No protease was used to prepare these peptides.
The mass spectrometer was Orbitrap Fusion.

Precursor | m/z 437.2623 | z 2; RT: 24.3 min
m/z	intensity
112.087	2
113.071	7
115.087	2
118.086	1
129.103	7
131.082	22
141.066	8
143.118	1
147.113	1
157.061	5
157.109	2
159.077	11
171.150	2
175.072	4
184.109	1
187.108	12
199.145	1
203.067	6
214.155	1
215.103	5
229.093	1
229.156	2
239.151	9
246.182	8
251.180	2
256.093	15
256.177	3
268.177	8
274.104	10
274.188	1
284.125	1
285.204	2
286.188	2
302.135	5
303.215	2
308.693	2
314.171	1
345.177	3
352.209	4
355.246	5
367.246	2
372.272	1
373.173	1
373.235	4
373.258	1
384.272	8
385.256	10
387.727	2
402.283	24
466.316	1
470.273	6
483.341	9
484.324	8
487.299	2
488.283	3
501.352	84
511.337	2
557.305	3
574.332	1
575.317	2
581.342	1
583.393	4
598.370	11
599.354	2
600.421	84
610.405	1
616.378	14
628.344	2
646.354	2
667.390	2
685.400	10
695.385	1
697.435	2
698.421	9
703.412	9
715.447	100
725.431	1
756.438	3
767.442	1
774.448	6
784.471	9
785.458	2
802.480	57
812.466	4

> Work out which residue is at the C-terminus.
Residue: valine (V).

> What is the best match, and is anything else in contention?
ASDVVRKV (confidence 99%)

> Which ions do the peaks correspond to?
112.087: Imm-R-NH3; 118.086: y1; 131.082: a2; 141.066: b2-H2O; 159.077: b2; 171.150: int(VV-CO); 175.072: int(SD-CO); 187.108: int(DV-CO); 199.145: int(VV); 203.067: int(SD); 215.103: int(DV); 229.156: y2-NH3; 246.182: y2; 251.180: y4^2; 256.093: b3-H2O; 256.177: int(VR); 274.104: b3; 284.125: int(SDV-H2O); 285.204: int(RK); 302.135: int(SDV); 314.171: int(DVV); 345.177: a4; 355.246: int(VVR); 373.173: b4; 384.272: y3-H2O; 385.256: y3-NH3; 402.283: y3; 470.273: int(DVVR); 483.341: y4-H2O; 484.324: y4-NH3; 501.352: y4; 583.393: y5-NH3; 600.421: y5; 628.344: b6; 697.435: y6-H2O; 698.421: y6-NH3; 715.447: y6; 756.438: b7; 784.471: y7-H2O; 785.458: y7-NH3; 802.480: y7

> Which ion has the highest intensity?
m/z 715.447 is due to y6, that is, the last 6 residues (DVVRKV), charge 1+.